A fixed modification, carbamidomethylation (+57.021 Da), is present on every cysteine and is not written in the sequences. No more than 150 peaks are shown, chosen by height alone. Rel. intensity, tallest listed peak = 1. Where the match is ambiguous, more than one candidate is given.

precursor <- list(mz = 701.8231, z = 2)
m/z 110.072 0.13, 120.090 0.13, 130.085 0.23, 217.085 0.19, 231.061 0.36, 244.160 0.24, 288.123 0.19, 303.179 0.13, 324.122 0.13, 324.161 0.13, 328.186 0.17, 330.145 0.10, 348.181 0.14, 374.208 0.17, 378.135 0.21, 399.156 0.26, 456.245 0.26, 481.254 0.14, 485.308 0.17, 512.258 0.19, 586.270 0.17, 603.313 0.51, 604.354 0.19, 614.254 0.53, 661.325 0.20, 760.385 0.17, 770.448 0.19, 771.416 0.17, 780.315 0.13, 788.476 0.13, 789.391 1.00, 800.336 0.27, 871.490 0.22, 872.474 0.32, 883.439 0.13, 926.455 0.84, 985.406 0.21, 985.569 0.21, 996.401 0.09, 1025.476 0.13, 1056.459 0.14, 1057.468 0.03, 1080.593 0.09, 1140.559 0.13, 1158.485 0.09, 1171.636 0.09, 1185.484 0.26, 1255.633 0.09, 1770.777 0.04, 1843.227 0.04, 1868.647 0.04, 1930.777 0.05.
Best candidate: DDFVHWANAEAK
Est. probability: 99%
Modified residues: none | Chemical formula: C63H87N17O20 | Monoisotopic mass: 1401.6313 Da | Cleavages seen: 8 of 11 | Observed mass: 1401.632 Da | Residues the ladder does not order: A7-N8, A11-K12
Peak labels:
789.391,y7
926.455,y8
614.254,b5
603.313,y6
231.061,b2
800.336,b6
1185.484,b10
130.085,y1-NH3
378.135,b3
985.406,b8
1056.459,b9
110.072,H immonium
1057.468,b9 isotope

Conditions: The sample: organism: Hordeum vulgare; strain: Golden Promise; material: embryo; extract: phosphopeptide enrichment (HAMMOC, titania). Digestion enzyme: trypsin. Spectra from TripleTOF 5600.